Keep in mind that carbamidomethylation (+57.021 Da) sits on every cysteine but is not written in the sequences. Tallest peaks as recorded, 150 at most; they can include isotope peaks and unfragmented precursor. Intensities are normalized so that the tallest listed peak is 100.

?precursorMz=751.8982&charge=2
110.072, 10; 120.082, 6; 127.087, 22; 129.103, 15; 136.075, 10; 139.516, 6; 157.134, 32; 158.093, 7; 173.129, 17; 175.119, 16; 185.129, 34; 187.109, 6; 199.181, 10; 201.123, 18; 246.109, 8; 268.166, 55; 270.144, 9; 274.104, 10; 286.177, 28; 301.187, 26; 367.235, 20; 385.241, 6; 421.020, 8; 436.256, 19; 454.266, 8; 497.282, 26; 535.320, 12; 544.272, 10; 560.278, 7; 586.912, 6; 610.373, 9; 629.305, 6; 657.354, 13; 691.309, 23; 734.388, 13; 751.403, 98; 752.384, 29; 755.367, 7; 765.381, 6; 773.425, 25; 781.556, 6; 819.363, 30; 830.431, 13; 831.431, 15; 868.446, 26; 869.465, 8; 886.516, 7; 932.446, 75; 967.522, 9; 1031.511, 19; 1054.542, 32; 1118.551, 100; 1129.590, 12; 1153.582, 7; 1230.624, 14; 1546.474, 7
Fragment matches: 129.103: y1-H2O, 157.134: a2, 173.129: TV-CO internal, 185.129: b2, 187.109: VS internal, 201.123: TV internal, 268.166: b3-H2O, 286.177: b3, 301.187: y3, 367.235: b4-H2O, 385.241: b4, 454.266: b5-H2O, 544.272: y5, 691.309: y6, 755.367: y7-CH4SO, 819.363: y7, 868.446: y8-CH4SO, 932.446: y8, 967.522: y9-CH4SO, 1031.511: y9, 1118.551: y10
Possible peptides:
1. AITVSVLQM(+15.99)QDGPK | 0.99
Bond coverage: 9 of 13
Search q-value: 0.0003
Taxon: Pseudomonas aeruginosa
Order taken from the database: A1-I2, Q10-D11, G12-K14

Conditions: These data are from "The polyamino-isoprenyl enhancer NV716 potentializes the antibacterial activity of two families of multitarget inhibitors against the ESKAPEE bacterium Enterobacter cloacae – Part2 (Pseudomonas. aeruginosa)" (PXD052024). Biological source: Pseudomonas aeruginosa BWHPSA046. Lysate (1 mg/mL) incubated with CyC32yne 200 µM or DMSO overnight; click reaction with desthiobiotin-PEG3-azide; acetone precipitation; streptavidin enrichment; in-gel trypsin digestion; nanoLC-MS/MS on Q Exactive Plus (HCD). Sample conditions: strain: PAO1; material: total cell lysate; extract: streptavidin enrichment of desthiobiotin-clicked proteins. The peptides come from proteins digested with trypsin. Data acquired on Q Exactive Plus. Fragment peaks have been charge-reduced to 1+ wherever their charge could be determined.